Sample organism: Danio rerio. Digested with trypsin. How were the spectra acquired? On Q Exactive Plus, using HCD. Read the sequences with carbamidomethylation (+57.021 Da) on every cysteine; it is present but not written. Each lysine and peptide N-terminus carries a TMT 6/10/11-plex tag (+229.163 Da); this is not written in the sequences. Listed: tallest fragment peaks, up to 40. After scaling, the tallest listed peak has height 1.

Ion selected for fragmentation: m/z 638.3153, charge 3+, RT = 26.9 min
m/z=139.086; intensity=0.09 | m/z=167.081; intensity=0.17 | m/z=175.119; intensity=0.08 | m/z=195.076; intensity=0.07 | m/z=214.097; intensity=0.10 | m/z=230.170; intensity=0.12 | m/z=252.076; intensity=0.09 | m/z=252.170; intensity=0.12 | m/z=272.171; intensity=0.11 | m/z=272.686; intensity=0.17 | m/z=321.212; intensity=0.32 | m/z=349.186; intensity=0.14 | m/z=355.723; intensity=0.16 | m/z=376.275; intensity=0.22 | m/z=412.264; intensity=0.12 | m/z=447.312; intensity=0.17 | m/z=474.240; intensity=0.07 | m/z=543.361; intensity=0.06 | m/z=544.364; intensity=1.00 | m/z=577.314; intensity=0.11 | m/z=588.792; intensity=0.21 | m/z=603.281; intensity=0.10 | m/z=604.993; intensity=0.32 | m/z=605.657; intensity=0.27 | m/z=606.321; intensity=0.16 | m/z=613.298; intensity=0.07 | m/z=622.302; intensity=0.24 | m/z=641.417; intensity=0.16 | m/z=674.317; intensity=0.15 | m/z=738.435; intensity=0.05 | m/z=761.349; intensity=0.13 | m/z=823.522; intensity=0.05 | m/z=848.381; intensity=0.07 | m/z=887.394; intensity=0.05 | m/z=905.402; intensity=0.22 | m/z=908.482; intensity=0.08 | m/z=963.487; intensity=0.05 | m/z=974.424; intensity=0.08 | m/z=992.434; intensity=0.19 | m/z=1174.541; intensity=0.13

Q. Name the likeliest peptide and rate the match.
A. EDEASSGSLS(ph)PPAK, 99%

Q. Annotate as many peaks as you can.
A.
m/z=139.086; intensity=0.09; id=n/a | m/z=167.081; intensity=0.17; id=n/a | m/z=175.119; intensity=0.08; id=n/a | m/z=195.076; intensity=0.07; id=n/a | m/z=214.097; intensity=0.10; id=n/a | m/z=230.170; intensity=0.12; id=whole tag | m/z=252.076; intensity=0.09; id=n/a | m/z=252.170; intensity=0.12; id=n/a | m/z=272.171; intensity=0.11; id=n/a | m/z=272.686; intensity=0.17; id=y3++ | m/z=321.212; intensity=0.32; id=y4++ | m/z=349.186; intensity=0.14; id=n/a | m/z=355.723; intensity=0.16; id=y5-H3PO4++ | m/z=376.275; intensity=0.22; id=y1 | m/z=412.264; intensity=0.12; id=y6-H3PO4++ | m/z=447.312; intensity=0.17; id=y2 | m/z=474.240; intensity=0.07; id=b2 | m/z=543.361; intensity=0.06; id=n/a | m/z=544.364; intensity=1.00; id=y3 | m/z=577.314; intensity=0.11; id=n/a | m/z=588.792; intensity=0.21; id=n/a | m/z=603.281; intensity=0.10; id=b3 | m/z=604.993; intensity=0.32; id=n/a | m/z=605.657; intensity=0.27; id=prec-H3PO4+++ | m/z=606.321; intensity=0.16; id=n/a | m/z=613.298; intensity=0.07; id=n/a | m/z=622.302; intensity=0.24; id=n/a | m/z=641.417; intensity=0.16; id=y4 | m/z=674.317; intensity=0.15; id=b4 | m/z=738.435; intensity=0.05; id=n/a | m/z=761.349; intensity=0.13; id=b5 | m/z=823.522; intensity=0.05; id=y6-H3PO4 | m/z=848.381; intensity=0.07; id=b6 | m/z=887.394; intensity=0.05; id=b7-H2O | m/z=905.402; intensity=0.22; id=b7 | m/z=908.482; intensity=0.08; id=n/a | m/z=963.487; intensity=0.05; id=n/a | m/z=974.424; intensity=0.08; id=b8-H2O | m/z=992.434; intensity=0.19; id=b8 | m/z=1174.541; intensity=0.13; id=b10-H3PO4

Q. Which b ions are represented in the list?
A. b2, b3, b4, b5, b6, b7 and b8.

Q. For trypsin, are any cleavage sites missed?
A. Missed cleavages: none.